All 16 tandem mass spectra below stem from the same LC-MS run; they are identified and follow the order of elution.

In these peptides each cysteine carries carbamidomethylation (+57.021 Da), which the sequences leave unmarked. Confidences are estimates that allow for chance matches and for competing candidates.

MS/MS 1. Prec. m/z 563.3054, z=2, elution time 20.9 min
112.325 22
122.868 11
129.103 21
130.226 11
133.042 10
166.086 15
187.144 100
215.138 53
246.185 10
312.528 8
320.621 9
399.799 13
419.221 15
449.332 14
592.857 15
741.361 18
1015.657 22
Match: TLAVAGHGQSGK
Probability: 0.90
Theoretical neutral mass: 1124.5938 Da; Matched intensity: 56%; Precursor neutral mass: 1124.596 Da; Order not fixed by the main ion series: T1-L2, A3-V4, A5-G8, Q9-K12
Peak identities:
y(1)-H2O 129.103
a(2) 187.144
b(2) 215.138
y(4) 419.221
y(8) 741.361

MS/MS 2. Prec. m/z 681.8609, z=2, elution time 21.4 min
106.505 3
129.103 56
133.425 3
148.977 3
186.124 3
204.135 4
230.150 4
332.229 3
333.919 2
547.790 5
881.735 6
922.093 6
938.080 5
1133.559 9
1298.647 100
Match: TKSDIIEDEKGK
Probability: 0.90
Theoretical neutral mass: 1361.7038 Da; Matched intensity: 38%; Precursor neutral mass: 1361.707 Da; Order not fixed by the main ion series: T1-K2, S3-E9, G11-K12
Peak identities:
y(1)-H2O 129.103
y(2)-H2O 186.124
y(2) 204.135
b(2) 230.150
y(3) 332.229
y(10) 1133.559

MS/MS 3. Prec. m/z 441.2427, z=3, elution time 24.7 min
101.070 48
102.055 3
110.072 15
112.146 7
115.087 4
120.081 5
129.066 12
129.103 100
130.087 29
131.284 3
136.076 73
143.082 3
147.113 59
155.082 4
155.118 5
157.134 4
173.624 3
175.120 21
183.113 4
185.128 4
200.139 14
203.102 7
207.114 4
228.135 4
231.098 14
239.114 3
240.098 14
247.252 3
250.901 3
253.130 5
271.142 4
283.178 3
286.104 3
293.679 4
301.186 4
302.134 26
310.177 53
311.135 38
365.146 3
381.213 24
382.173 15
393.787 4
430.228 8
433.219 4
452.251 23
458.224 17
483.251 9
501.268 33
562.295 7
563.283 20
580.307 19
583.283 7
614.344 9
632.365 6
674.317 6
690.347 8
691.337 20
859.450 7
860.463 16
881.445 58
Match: AKTEALQQAAYK
Probability: 0.99
Theoretical neutral mass: 1320.7038 Da; Matched intensity: 66%; Precursor neutral mass: 1320.706 Da; Order not fixed by the main ion series: A1-K2
Peak identities:
immonium Q 101.070
immonium E 102.055
int AA-CO 115.087
y(1)-H2O 129.103
y(1)-NH3 130.087
immonium Y 136.076
int AA 143.082
y(1) 147.113
int AL-CO 157.134
b(2)-NH3 183.113
int AL 185.128
b(2) 200.139
int TE-CO 203.102
int TE 231.098
int QAA 271.142
b(3)-H2O 283.178
b(3) 301.186
int TEA 302.134
y(2) 310.177
y(3) 381.213
b(4) 430.228
y(4) 452.251
b(5)-H2O 483.251
b(5) 501.268
y(5)-NH3 563.283
y(5) 580.307
b(6) 614.344
y(6)-NH3 691.337

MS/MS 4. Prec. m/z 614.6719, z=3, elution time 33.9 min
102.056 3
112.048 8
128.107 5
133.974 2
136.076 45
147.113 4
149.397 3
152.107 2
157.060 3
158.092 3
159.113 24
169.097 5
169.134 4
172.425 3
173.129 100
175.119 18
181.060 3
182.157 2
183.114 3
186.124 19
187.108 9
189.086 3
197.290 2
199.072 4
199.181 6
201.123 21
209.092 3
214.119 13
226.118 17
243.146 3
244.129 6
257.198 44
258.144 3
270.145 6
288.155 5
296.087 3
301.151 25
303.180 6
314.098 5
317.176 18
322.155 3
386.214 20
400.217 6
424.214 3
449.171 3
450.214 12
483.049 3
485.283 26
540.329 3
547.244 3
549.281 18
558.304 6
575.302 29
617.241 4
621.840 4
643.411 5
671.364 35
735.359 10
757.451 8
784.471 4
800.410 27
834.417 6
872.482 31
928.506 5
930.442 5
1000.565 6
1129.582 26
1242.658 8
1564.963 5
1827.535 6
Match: SISVNVLSNKPQPTTEK
Probability: 0.99
Theoretical neutral mass: 1840.9894 Da; Matched intensity: 39%; Precursor neutral mass: 1840.994 Da; Order not fixed by the main ion series: S1-I2, V4-N5, S8-N9, P11-Q12, P13-E16
Peak identities:
immonium E 102.056
y(1) 147.113
a(2) 173.129
b(2)-H2O 183.114
b(2) 201.123
y(2)-H2O 258.144
b(3)-H2O 270.145
b(3) 288.155
int SVN 301.151
int SVNV 400.217
y(5) 575.302
y(11)²⁺ 621.840
y(12)²⁺ 671.364
y(7) 800.410
y(8) 928.506
y(10) 1129.582
y(11) 1242.658

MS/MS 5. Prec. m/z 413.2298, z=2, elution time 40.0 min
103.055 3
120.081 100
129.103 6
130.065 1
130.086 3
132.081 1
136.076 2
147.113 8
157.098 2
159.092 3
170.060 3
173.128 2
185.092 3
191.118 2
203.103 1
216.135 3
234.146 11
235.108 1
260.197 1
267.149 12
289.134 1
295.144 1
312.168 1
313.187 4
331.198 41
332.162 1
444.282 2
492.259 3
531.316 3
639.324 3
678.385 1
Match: FFSIPSK
Probability: 0.99
Theoretical neutral mass: 824.4432 Da; Matched intensity: 87%; Precursor neutral mass: 824.445 Da; Order not fixed by the main ion series: none
Peak identities:
immonium F 120.081
y(1)-H2O 129.103
y(1)-NH3 130.086
y(1) 147.113
int PS-CO 157.098
int PS 185.092
y(2)-H2O 216.135
y(2) 234.146
int FS 235.108
a(2) 267.149
b(2) 295.144
y(3)-H2O 313.187
y(3) 331.198
y(4) 444.282
y(5) 531.316
y(6) 678.385

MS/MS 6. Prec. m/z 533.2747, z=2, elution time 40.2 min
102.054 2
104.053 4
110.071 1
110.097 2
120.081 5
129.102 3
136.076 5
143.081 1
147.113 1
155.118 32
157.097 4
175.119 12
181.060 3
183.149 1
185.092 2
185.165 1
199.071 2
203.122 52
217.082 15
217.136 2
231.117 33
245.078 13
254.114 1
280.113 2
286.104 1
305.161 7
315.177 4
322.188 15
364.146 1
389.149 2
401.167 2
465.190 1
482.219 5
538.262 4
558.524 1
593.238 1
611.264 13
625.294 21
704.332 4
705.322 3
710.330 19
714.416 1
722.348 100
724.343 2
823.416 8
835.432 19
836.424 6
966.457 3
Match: VMLPSSEFR
Probability: 0.99
Theoretical neutral mass: 1064.5325 Da; Matched intensity: 69%; Precursor neutral mass: 1064.535 Da; Order not fixed by the main ion series: V1-M2, S6-E7
Peak identities:
immonium E 102.054
immonium M 104.053
immonium F 120.081
int PS-CO 157.097
y(1) 175.119
int PS 185.092
int SE-H2O 199.071
a(2) 203.122
int SE 217.082
b(2) 231.117
y(2)-NH3 305.161
y(2) 322.188
int PSSE 401.167
y(4) 538.262
y(5) 625.294
y(6)-H2O 704.332
y(6)-NH3 705.322
y(6) 722.348
y(7) 835.432
Looks chimeric with: DEIVECFR (2+, m/z 534.25): b(2) 245.078, y(3) 482.219, y(4) 611.264, y(5) 710.330, y(6) 823.416

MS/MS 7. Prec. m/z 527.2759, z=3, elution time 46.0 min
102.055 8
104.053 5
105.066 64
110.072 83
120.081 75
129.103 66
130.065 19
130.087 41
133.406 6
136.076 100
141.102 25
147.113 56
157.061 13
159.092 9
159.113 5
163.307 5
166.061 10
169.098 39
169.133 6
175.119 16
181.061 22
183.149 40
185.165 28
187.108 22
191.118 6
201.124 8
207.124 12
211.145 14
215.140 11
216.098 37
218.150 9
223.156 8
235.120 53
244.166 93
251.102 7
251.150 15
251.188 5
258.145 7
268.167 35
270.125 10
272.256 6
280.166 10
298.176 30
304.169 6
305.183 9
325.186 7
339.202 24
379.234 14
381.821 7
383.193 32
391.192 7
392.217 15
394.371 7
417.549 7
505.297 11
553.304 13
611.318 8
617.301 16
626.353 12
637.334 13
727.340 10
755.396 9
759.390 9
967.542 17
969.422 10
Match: SQYPHLVSYLSSAK
Probability: 0.99
Theoretical neutral mass: 1578.8042 Da; Matched intensity: 33%; Precursor neutral mass: 1578.806 Da; Order not fixed by the main ion series: S1-Q2, Y3-H5, L6-V7, S8-Y9
Peak identities:
immonium H 110.072
y(1)-H2O 129.103
y(1)-NH3 130.087
immonium Y 136.076
y(1) 147.113
y(2)-NH3 201.124
b(2) 216.098
y(2) 218.150
y(3) 305.183
y(4) 392.217
y(5) 505.297
y(7) 755.396
y(9) 967.542

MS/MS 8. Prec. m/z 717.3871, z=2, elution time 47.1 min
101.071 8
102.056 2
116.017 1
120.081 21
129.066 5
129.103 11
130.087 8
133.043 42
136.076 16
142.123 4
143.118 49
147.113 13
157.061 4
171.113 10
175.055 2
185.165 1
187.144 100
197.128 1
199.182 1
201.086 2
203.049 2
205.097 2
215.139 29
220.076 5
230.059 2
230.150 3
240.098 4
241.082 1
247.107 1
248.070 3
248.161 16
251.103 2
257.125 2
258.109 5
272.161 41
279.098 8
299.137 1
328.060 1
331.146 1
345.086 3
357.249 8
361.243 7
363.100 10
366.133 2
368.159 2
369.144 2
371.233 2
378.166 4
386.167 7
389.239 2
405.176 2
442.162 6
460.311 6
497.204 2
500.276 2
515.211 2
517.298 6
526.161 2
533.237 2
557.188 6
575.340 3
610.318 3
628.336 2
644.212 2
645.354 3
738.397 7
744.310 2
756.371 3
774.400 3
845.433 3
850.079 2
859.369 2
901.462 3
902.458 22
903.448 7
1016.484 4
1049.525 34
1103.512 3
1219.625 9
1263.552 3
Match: TIGIFGAEQQEIK
Probability: 0.99
Theoretical neutral mass: 1432.7562 Da; Matched intensity: 56%; Precursor neutral mass: 1432.760 Da; Order not fixed by the main ion series: T1-I2, E11-I12
Peak identities:
immonium Q 101.071
immonium E 102.056
immonium F 120.081
int GA 129.066
y(1)-H2O 129.103
y(1)-NH3 130.087
y(1) 147.113
a(2) 187.144
b(2)-H2O 197.128
int AE 201.086
int FG 205.097
b(2) 215.139
int EQ-H2O 240.098
int QQ 257.125
int EQ 258.109
b(3) 272.161
int EQQ-H2O 368.159
y(3)-H2O 371.233
int EQQ 386.167
y(3) 389.239
int FGAE 405.176
y(4)-NH3 500.276
int EQQE 515.211
y(4) 517.298
y(11)²⁺ 610.318
y(5)-NH3 628.336
y(5) 645.354
y(6) 774.400
y(7) 845.433
y(8) 902.458
y(9) 1049.525
y(11) 1219.625
Looks chimeric with: GICSDYYDVITK (2+, m/z 717.34): b(2) 171.113, y(2) 248.161, b(3) 331.146, y(3) 361.243, y(4) 460.311, y(5) 575.340, y(7) 901.462, y(10) 1263.552

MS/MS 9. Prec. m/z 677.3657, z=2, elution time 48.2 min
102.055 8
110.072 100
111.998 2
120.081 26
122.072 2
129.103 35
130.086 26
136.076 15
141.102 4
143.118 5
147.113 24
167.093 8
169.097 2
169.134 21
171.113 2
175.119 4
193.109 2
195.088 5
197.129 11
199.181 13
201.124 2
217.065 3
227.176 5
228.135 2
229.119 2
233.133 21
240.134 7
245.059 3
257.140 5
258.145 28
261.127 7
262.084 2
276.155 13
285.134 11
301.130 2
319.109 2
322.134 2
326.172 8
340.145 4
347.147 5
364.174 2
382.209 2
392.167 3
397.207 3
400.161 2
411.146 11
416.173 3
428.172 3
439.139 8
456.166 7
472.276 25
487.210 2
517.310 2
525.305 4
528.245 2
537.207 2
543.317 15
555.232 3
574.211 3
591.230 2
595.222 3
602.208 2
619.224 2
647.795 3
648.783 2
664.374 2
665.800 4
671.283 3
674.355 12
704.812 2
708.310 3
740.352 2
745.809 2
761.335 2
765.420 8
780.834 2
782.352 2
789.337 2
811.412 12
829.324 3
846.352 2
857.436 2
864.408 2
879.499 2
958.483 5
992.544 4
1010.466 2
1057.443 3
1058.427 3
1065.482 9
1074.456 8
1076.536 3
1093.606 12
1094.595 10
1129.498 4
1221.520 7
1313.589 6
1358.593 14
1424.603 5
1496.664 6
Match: M(+15.99)ITNLTFTQLR
Probability: 0.90
Theoretical neutral mass: 1352.7122 Da; Matched intensity: 14%; Precursor neutral mass: 1352.717 Da; Order not fixed by the main ion series: M1-I2, N4-L5, T8-L10
Peak identities:
immonium F 120.081
y(1) 175.119
b(2)-CH4SO 197.129
a(2) 233.133
b(2) 261.127
y(4) 517.310
b(5)-CH4SO 525.305
y(5) 664.374
y(6) 765.420
y(8) 992.544
y(9) 1093.606
Looks chimeric with: M(+15.99)NGHYGLGIDFHMAPVEK (3+, m/z 677.99): y(1) 147.113, b(2) 262.084, y(2) 276.155, b(3) 319.109, b(4) 456.166, y(4) 472.276, y(5) 543.317, y(6) 674.355, b(7) 789.337, y(7) 811.412, b(8) 846.352, y(8) 958.483, b(12) 1358.593

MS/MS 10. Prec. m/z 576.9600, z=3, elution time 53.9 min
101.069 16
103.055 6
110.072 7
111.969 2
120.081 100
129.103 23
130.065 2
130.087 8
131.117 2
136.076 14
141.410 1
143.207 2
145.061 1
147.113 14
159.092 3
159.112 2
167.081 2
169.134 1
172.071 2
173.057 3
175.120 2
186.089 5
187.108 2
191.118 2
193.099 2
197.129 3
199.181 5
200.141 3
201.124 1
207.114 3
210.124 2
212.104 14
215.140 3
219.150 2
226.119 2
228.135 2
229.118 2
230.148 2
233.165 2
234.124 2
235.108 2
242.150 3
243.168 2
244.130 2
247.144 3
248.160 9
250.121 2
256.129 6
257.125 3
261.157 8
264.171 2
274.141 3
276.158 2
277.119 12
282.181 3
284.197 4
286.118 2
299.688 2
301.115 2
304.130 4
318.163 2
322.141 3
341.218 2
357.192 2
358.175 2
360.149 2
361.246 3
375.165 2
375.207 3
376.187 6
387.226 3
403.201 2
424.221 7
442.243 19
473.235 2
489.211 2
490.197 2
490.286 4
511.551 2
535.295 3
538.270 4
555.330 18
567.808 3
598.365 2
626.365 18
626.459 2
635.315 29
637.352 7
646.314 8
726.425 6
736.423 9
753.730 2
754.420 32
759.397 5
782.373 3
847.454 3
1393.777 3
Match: FSSVLIDGQFPNYNK
Probability: 0.99
Theoretical neutral mass: 1727.8519 Da; Matched intensity: 44%; Precursor neutral mass: 1727.858 Da; Order not fixed by the main ion series: F1-S2, V4-Q9
Peak identities:
immonium F 120.081
y(1)-H2O 129.103
y(1)-NH3 130.087
immonium Y 136.076
y(1) 147.113
a(2) 207.114
b(2) 235.108
y(2)-NH3 244.130
int SSV-H2O 256.129
y(2) 261.157
int SSV 274.141
int DGQ 301.115
b(3)-H2O 304.130
y(5)²⁺ 318.163
b(3) 322.141
int PNY 375.165
int SSVL 387.226
b(4)-H2O 403.201
y(3) 424.221
int PNYN 489.211
y(4) 538.270
y(5) 635.315
y(11)-NH3²⁺ 646.314
y(6) 782.373
Looks chimeric with: IRGDIAQLQVFEITK (3+, m/z 577.67): y(2) 248.160, y(3) 361.246, b(4) 442.243, y(4) 490.286, b(5) 555.330, b(6) 626.365, y(6) 736.423, b(7) 754.420

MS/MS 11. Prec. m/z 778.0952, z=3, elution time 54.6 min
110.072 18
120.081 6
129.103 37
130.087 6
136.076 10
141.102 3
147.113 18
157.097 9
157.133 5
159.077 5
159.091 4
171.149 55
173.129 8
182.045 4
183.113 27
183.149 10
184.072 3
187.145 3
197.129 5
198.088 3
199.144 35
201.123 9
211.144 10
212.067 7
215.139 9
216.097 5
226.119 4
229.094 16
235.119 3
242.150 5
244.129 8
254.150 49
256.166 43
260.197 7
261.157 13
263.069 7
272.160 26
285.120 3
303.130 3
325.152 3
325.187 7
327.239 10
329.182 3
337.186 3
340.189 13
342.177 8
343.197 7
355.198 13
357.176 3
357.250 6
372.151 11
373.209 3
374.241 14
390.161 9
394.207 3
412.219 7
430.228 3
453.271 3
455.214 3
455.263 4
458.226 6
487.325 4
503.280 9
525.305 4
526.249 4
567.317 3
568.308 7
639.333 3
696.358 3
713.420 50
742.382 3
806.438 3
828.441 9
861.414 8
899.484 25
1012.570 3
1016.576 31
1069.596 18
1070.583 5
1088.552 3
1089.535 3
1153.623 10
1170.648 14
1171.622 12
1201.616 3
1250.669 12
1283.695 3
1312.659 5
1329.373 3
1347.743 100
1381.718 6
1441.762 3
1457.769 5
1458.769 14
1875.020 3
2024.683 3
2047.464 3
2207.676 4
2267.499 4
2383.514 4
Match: VVGVSSNTIQPPHPIFGDINIK
Probability: 0.98
Theoretical neutral mass: 2331.2587 Da; Matched intensity: 42%; Precursor neutral mass: 2331.264 Da; Order not fixed by the main ion series: V4-Q10, P11-H13, P14-I15, F16-D18
Peak identities:
immonium H 110.072
immonium F 120.081
y(1)-H2O 129.103
y(1)-NH3 130.087
y(1) 147.113
a(2) 171.149
b(2) 199.144
int GVS-H2O 226.119
int GVS 244.129
b(3) 256.166
y(2) 260.197
int SNT-H2O 285.120
int SNT 303.130
int TIQ-H2O 325.187
int NTI 329.182
int TIQ 343.197
y(3) 374.241
int SSNT 390.161
y(4) 487.325
y(7) 806.438
b(16)-H2O²⁺ 828.441
y(9) 1016.576
y(12) 1347.743
y(13)-NH3 1458.769

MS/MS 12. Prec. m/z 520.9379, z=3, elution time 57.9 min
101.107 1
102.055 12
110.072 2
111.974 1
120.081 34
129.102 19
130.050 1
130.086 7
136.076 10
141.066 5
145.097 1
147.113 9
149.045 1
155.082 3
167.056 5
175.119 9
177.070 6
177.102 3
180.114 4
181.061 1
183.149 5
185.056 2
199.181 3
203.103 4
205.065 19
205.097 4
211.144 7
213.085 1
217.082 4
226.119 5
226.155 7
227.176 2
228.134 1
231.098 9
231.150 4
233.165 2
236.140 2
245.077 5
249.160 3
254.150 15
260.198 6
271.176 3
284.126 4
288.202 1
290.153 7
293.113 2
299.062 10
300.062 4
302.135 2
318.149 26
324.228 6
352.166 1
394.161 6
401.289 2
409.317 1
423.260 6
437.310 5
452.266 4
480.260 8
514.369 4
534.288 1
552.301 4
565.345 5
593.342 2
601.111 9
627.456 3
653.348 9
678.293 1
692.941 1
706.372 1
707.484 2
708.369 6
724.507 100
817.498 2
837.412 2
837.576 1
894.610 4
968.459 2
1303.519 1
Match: KFGFIDEATEYLK
Probability: 0.99
Theoretical neutral mass: 1559.7872 Da; Matched intensity: 32%; Precursor neutral mass: 1559.792 Da; Order not fixed by the main ion series: K1-F4
Peak identities:
a(1) 101.107
immonium E 102.055
immonium F 120.081
y(1)-H2O 129.102
y(1)-NH3 130.086
immonium Y 136.076
y(1) 147.113
y(2) 260.198
int EAT-H2O 284.126
int EAT 302.135
int FGF 352.166
int TEY 394.161
y(3) 423.260
a(4) 452.266
b(4) 480.260
y(4)-H2O 534.288
y(4) 552.301
a(5) 565.345
b(5) 593.342
y(5) 653.348
y(6)-H2O 706.372
b(6) 708.369
b(7) 837.412
y(8) 968.459
Looks chimeric with: M(+15.99)GIPLILIR (2+, m/z 521.33): y(1) 175.119, b(2) 205.065, y(2) 288.202, b(3) 318.149, y(3) 401.289, y(4) 514.369, y(5) 627.456, y(6) 724.507, y(8) 894.610

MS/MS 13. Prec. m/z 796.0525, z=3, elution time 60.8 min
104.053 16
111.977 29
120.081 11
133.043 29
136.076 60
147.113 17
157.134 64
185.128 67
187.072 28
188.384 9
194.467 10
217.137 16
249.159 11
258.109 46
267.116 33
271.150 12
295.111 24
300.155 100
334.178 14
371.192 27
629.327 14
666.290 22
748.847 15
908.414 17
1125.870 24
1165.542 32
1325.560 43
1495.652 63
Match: IADALMYLGICYQNMNRPDK
Probability: 0.90
Theoretical neutral mass: 2385.1279 Da; Matched intensity: 72%; Precursor neutral mass: 2385.136 Da; Order not fixed by the main ion series: I1-A2, L5-I10, Y12-D19
Peak identities:
immonium M 104.053
immonium C(cam) 133.043
immonium Y 136.076
y(1) 147.113
a(2) 157.134
b(2) 185.128
int AD 187.072
int ADA 258.109
int MY-CO 267.116
int NR 271.150
int MY 295.111
b(3) 300.155
int YLG 334.178
b(4) 371.192
y(9) 1165.542
y(10) 1325.560

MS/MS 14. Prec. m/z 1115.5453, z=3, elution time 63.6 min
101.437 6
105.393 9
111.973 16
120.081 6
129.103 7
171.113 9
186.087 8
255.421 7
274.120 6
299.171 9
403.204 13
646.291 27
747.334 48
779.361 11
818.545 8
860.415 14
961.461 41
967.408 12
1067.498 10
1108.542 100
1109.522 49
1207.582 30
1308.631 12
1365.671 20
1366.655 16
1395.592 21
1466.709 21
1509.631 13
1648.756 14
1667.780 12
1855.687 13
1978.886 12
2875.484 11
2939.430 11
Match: DKFTSAEMGVSGANIAVAETGTVFTLTNEGNGR
Probability: 0.90
Theoretical neutral mass: 3343.5990 Da; Matched intensity: 75%; Precursor neutral mass: 3343.614 Da; Order not fixed by the main ion series: D1-E7, M8-G9, V10-N14, I15-E19, N28-E29, G30-R33
Peak identities:
immonium F 120.081
int AV 171.113
int AN 186.087
int ANI 299.171
y(4) 403.204
y(6) 646.291
y(7) 747.334
b(7) 779.361
y(8) 860.415
y(9) 961.461
b(9) 967.408
y(10) 1108.542
parent-H2O³⁺ 1109.522
y(11) 1207.582
y(12) 1308.631
y(13) 1365.671
b(14) 1395.592
y(14) 1466.709
y(16)-H2O 1648.756

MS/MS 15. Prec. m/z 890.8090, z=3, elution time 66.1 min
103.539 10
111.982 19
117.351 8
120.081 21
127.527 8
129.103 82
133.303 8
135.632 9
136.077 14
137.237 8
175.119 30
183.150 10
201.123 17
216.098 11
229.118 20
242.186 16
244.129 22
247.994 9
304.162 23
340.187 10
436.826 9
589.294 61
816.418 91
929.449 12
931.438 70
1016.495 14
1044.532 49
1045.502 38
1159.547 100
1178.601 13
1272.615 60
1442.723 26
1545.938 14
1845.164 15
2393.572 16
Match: IKPLESTCSIVGIIDLDNIGVEER
Probability: 0.90
Theoretical neutral mass: 2669.3946 Da; Matched intensity: 56%; Precursor neutral mass: 2669.405 Da; Order not fixed by the main ion series: I1-K2, P3-S9, I10-V11, G12-I14, N18-I19, G20-E22
Peak identities:
y(1) 175.119
int SI 201.123
int ID 229.118
b(2) 242.186
y(2) 304.162
int PLE 340.187
y(5) 589.294
y(7) 816.418
y(8) 931.438
b(9) 1016.495
y(9) 1044.532
y(10) 1159.547
y(13) 1442.723

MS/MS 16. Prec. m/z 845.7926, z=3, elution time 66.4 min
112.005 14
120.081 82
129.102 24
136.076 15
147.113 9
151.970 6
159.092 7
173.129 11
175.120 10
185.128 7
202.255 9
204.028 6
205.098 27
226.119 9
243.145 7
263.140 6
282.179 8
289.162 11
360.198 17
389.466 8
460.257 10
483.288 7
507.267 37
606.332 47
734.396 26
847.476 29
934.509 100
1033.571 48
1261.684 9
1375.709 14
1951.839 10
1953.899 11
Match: FGTSLAEVNKLDGGLVSLQVFAGGR
Probability: 0.90
Theoretical neutral mass: 2534.3493 Da; Matched intensity: 72%; Precursor neutral mass: 2534.356 Da; Order not fixed by the main ion series: F1-G2, T3-L11, D12-L15
Peak identities:
immonium F 120.081
y(1) 175.120
int LA 185.128
b(2) 205.098
int NK 243.145
y(3) 289.162
y(4) 360.198
y(5) 507.267
y(6) 606.332
y(7) 734.396
y(8) 847.476
y(9) 934.509
y(10) 1033.571
y(14) 1375.709

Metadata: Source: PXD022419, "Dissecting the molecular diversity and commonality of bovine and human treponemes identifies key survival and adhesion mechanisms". Sample details: organism: Treponema pedis; material: cell pellet. Protease for the digest: trypsin. The mass spectrometer was Q Exactive.